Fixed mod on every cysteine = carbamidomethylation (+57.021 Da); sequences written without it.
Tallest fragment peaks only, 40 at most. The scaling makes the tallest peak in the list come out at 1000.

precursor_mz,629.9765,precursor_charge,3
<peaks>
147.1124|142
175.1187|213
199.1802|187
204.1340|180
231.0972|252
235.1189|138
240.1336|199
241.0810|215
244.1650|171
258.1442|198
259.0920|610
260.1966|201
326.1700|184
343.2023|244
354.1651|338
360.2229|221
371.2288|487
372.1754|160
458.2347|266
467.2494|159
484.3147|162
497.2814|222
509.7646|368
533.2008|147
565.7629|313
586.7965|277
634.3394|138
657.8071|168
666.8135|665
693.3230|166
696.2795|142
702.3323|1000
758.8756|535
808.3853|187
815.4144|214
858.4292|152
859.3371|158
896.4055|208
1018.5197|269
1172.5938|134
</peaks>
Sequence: EEILACGGSLSHHHGVGK
Confidence in the match: very strong
Modifications: only the fixed ones | Calculated monoisotopic mass: 1886.9057 Da | Backbone bonds with an ion: 11 of 17 | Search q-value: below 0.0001
Fragment assignments:
<peaks>
147.1124|142 (y1)
175.1187|213 (?)
199.1802|187 (?)
204.1340|180 (y2)
231.0972|252 (a2)
235.1189|138 (?)
240.1336|199 (GSL-H2O internal)
241.0810|215 (b2-H2O)
244.1650|171 (?)
258.1442|198 (GSL internal)
259.0920|610 (b2)
260.1966|201 (?)
326.1700|184 (?)
343.2023|244 (?)
354.1651|338 (b3-H2O)
360.2229|221 (y4)
371.2288|487 (?)
372.1754|160 (b3)
458.2347|266 (?)
467.2494|159 (b4-H2O)
484.3147|162 (?)
497.2814|222 (y5)
509.7646|368 (?)
533.2008|147 (?)
565.7629|313 (?)
586.7965|277 (y12²⁺)
634.3394|138 (y6)
657.8071|168 (y13-H2O²⁺)
666.8135|665 (y13²⁺)
693.3230|166 (y14-H2O²⁺)
696.2795|142 (?)
702.3323|1000 (y14²⁺)
758.8756|535 (y15²⁺)
808.3853|187 (?)
815.4144|214 (y16²⁺)
858.4292|152 (y8)
859.3371|158 (?)
896.4055|208 (?)
1018.5197|269 (?)
1172.5938|134 (y12)
</peaks>

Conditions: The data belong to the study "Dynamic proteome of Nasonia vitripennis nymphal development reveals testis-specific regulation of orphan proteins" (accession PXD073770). Organism: Nasonia vitripennis. Proteins were digested with trypsin. Source instrument: Q Exactive HF.